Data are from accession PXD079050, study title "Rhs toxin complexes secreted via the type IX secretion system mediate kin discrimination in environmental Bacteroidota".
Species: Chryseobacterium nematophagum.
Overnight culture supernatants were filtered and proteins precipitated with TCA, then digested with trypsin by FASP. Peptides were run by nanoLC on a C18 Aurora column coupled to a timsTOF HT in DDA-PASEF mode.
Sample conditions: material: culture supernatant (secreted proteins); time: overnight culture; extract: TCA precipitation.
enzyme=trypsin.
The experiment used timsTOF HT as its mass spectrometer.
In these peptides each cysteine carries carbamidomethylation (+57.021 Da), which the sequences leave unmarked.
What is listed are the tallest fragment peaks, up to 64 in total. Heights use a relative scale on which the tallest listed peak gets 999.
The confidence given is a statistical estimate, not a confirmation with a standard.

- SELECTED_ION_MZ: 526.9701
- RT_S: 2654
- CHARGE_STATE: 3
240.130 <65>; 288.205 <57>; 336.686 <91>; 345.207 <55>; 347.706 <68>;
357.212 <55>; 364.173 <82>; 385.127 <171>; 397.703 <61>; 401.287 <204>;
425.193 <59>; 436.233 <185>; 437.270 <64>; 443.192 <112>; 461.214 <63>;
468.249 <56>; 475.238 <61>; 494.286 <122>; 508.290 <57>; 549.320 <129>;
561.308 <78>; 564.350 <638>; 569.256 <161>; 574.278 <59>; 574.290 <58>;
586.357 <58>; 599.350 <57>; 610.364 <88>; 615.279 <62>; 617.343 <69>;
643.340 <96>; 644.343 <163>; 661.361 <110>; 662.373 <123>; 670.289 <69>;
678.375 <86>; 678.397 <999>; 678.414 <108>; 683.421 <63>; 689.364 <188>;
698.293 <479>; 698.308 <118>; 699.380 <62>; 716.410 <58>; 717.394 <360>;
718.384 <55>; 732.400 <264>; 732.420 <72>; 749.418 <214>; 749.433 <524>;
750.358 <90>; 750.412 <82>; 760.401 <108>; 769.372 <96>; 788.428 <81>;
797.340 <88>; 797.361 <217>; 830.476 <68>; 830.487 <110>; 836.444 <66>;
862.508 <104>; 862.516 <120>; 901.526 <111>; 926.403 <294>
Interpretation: KKPFSELANYLLR
Assignment confidence: 99%
PTMs: none
Share of listed intensity explained: 40%
From protein: Polyprenyl synthetase family protein (D1631_14750, A0A3M7LCG0)
Observed mass: 1577.888 Da
Residues the ladder does not order: K1-E6, L12-R13
Fragment matches:
- 288.205: y2
- 401.287: y3
- 508.290: b9++
- 564.350: y4
- 574.290: internal-PFSEL
- 661.361: y5-NH3
- 678.397: y5
- 699.380: b6-H2O
- 717.394: b6
- 732.400: y6-NH3
- 749.433: y6
- 830.476: b7
- 862.516: y7
- 901.526: b8